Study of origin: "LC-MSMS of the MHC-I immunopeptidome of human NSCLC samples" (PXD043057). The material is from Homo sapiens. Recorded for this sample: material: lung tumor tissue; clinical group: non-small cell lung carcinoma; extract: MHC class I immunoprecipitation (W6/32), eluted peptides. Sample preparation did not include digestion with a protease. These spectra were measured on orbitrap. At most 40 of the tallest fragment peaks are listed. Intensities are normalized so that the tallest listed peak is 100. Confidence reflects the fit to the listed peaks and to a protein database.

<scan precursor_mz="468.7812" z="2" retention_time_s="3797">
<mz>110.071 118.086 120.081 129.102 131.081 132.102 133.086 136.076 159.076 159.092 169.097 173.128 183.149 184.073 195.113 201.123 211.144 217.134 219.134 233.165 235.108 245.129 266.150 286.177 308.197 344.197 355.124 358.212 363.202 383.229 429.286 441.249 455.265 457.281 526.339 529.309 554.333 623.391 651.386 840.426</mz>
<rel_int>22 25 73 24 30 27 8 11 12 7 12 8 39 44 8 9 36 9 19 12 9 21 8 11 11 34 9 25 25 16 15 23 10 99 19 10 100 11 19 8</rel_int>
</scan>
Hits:
1. LPFVPPPAV (high, 98%)
Molecular formula: C48H73N9O10
Calculated mass: 935.5480 Da
Precursor mass error: -0.2 ppm
Bonds covered: 6 of 8
Protein match: Protein PRRC1 (PRRC1, Q96M27)
Protein positions: 72-80
Taxon: Homo sapiens
Measured neutral mass: 935.548 Da
Peak identities:
118.086  y1
120.081  immonium F
169.097  internal PA
183.149  a2
195.113  internal PP
211.144  b2
217.134  internal PF-28
245.129  internal PF
266.150  internal PPA
286.177  y3
344.197  internal PFV
358.212  b3
363.202  internal PPPA
383.229  y4
429.286  a4
441.249  internal PFVP
457.281  b4
526.339  a5
554.333  b5
623.391  a6
651.386  b6